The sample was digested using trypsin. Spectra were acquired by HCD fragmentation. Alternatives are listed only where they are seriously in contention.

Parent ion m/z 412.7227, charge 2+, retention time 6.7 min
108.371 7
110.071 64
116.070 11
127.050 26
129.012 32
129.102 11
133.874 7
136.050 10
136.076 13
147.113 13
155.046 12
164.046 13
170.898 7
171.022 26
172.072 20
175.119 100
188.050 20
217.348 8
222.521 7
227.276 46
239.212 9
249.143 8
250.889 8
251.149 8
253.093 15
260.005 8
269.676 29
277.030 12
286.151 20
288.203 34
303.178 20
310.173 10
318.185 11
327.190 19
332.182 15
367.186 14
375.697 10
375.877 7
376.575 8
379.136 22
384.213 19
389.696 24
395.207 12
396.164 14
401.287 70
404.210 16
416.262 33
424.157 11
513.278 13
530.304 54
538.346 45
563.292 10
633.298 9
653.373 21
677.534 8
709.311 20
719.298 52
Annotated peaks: {"175.119": "y1", "288.203": "y2", "401.287": "y3", "538.346": "y4", "269.676": "y4²⁺", "653.373": "y5", "327.190": "y5²⁺", "384.213": "y6²⁺", "172.072": "b2", "424.157": "b4", "318.185": "y5-H2O²⁺", "375.697": "y6-NH3²⁺", "155.046": "b2-NH3", "633.298": "b6-NH3", "396.164": "a4", "404.210": "p-NH3²⁺", "251.149": "internal HL", "253.093": "internal DH", "110.071": "imm. H"}
Ranking: {"GNDHLLR": 0.99}
Elemental formula: C34H57N13O11
Calculated mass: 823.4300 Da
Precursor error: +1.0 ppm
Intensity explained: 45%
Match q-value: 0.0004
Measured neutral mass: 823.431 Da
Residues whose order the peaks leave open: none